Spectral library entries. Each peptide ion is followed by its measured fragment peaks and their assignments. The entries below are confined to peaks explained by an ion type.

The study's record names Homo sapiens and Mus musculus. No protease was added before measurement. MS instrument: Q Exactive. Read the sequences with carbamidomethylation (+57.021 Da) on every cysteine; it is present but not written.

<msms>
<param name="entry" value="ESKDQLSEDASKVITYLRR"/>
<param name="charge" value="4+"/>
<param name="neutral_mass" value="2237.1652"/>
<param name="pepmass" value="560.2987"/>
<peaks>
  <Peak MZ="102.055" y="0.17" ion="a1"/>
  <Peak MZ="141.065" y="0.06" ion="internal-AS-H2O"/>
  <Peak MZ="159.076" y="0.07" ion="internal-AS"/>
  <Peak MZ="175.118" y="0.12" ion="y1"/>
  <Peak MZ="187.071" y="0.06" ion="internal-DA"/>
  <Peak MZ="189.087" y="0.06" ion="a2"/>
  <Peak MZ="199.070" y="0.06" ion="b2-H2O"/>
  <Peak MZ="215.138" y="0.19" ion="internal-IT"/>
  <Peak MZ="216.133" y="0.06" ion="internal-SK"/>
  <Peak MZ="217.081" y="0.07" ion="b2"/>
  <Peak MZ="244.092" y="0.07" ion="internal-DQ"/>
  <Peak MZ="442.193" y="0.12" ion="b4-H2O"/>
  <Peak MZ="459.218" y="0.05" ion="internal-SKDQ"/>
  <Peak MZ="506.281" y="0.06" ion="y17++++"/>
  <Peak MZ="550.975" y="0.04" ion="y14+++"/>
  <Peak MZ="555.795" y="0.11" ion="parent-H2O++++"/>
  <Peak MZ="570.249" y="0.18" ion="b5-H2O"/>
  <Peak MZ="683.330" y="0.11" ion="b6-H2O"/>
  <Peak MZ="804.464" y="0.07" ion="y6-NH3"/>
  <Peak MZ="821.498" y="0.11" ion="y6"/>
  <Peak MZ="920.563" y="0.29" ion="y7"/>
  <Peak MZ="1048.660" y="0.16" ion="y8"/>
  <Peak MZ="1135.689" y="0.45" ion="y9"/>
  <Peak MZ="1206.728" y="0.76" ion="y10"/>
  <Peak MZ="1321.754" y="0.92" ion="y11"/>
  <Peak MZ="1432.789" y="0.20" ion="y12-H2O"/>
  <Peak MZ="1450.796" y="0.58" ion="y12"/>
  <Peak MZ="1519.816" y="0.13" ion="y13-H2O"/>
  <Peak MZ="1537.829" y="1.00" ion="y13"/>
  <Peak MZ="1650.912" y="0.20" ion="y14"/>
  <Peak MZ="2005.061" y="0.05" ion="y17-NH3"/>
  <Peak MZ="2109.110" y="0.08" ion="y18"/>
</peaks>
</msms>
Probability correct: 99%

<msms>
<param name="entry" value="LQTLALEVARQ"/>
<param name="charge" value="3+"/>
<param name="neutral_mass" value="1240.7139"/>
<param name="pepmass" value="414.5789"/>
<peaks>
  <Peak MZ="101.071" y="0.10" ion="Imm-Q"/>
  <Peak MZ="102.055" y="0.25" ion="Imm-E"/>
  <Peak MZ="129.065" y="0.05" ion="y1-H2O"/>
  <Peak MZ="130.049" y="0.08" ion="y1-NH3"/>
  <Peak MZ="147.076" y="0.10" ion="y1"/>
  <Peak MZ="157.133" y="0.12" ion="internal-LA-CO"/>
  <Peak MZ="185.128" y="0.10" ion="internal-LA"/>
  <Peak MZ="187.143" y="0.10" ion="internal-TL-CO"/>
  <Peak MZ="197.128" y="0.05" ion="internal-TL-H2O"/>
  <Peak MZ="212.101" y="0.07" ion="internal-QT-H2O"/>
  <Peak MZ="215.138" y="0.15" ion="internal-TL"/>
  <Peak MZ="228.144" y="0.07" ion="internal-AR"/>
  <Peak MZ="230.112" y="0.06" ion="internal-QT"/>
  <Peak MZ="242.149" y="0.23" ion="b2"/>
  <Peak MZ="268.166" y="0.07" ion="internal-TLA-H2O"/>
  <Peak MZ="286.149" y="0.10" ion="y2-NH3"/>
  <Peak MZ="286.176" y="0.13" ion="internal-TLA"/>
  <Peak MZ="303.177" y="0.12" ion="y2"/>
  <Peak MZ="325.186" y="0.17" ion="b3-H2O"/>
  <Peak MZ="326.167" y="0.05" ion="b3-NH3"/>
  <Peak MZ="327.210" y="0.05" ion="internal-VAR"/>
  <Peak MZ="343.199" y="0.13" ion="b3"/>
  <Peak MZ="357.185" y="0.07" ion="y3-NH3"/>
  <Peak MZ="374.213" y="0.78" ion="y3"/>
  <Peak MZ="399.258" y="0.08" ion="internal-TLAL"/>
  <Peak MZ="438.267" y="0.08" ion="b4-H2O"/>
  <Peak MZ="456.252" y="0.07" ion="y4-NH3"/>
  <Peak MZ="473.280" y="1.00" ion="y4"/>
  <Peak MZ="509.309" y="0.14" ion="b5-H2O"/>
  <Peak MZ="510.291" y="0.05" ion="b5-NH3"/>
  <Peak MZ="527.318" y="0.12" ion="b5"/>
  <Peak MZ="584.312" y="0.36" ion="y5-H2O"/>
  <Peak MZ="602.321" y="0.75" ion="y5"/>
  <Peak MZ="715.405" y="0.08" ion="y6"/>
  <Peak MZ="786.436" y="0.04" ion="y7"/>
</peaks>
</msms>
Probability correct: 90%